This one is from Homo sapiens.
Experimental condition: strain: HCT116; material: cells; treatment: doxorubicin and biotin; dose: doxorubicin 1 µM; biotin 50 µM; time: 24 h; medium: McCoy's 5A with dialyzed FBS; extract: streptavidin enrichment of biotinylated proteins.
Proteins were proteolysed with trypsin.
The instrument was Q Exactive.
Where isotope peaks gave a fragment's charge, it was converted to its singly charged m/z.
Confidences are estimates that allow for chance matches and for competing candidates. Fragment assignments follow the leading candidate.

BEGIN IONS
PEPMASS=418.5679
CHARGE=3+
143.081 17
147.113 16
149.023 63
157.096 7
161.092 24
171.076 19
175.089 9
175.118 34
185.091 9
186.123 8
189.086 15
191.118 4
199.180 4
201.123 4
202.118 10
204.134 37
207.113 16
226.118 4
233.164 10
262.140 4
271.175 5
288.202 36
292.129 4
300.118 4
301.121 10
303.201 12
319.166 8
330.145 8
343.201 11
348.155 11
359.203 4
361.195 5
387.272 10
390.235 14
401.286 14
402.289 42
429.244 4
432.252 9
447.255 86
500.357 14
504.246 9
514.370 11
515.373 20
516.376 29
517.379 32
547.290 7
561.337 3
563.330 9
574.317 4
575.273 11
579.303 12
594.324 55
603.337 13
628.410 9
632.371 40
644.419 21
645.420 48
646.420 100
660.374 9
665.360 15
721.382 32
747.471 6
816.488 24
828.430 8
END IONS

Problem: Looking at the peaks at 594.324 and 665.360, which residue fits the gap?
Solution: For a gap of 71.036, the match is alanine (A), with residue mass 71.037.

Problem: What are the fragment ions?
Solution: 447.255 [y5], 594.324 [y6], 632.371 [a6], 204.134 [y2], 147.113 [y1], 665.360 [y7], 390.235 [y4], 303.201 [y3], 348.155 [internal-PSY], 660.374 [b6], 828.430 [y8], 186.123 [y2-H2O], 330.145 [internal-PSY-H2O], 292.129 [internal-FGS], 429.244 [y5-H2O]

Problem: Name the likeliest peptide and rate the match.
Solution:
* LKPSYAFGSVGK - secure

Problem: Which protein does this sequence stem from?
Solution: Peptidyl-prolyl cis-trans isomerase FKBP4 (FKBP4, Q02790), residues 221 to 232.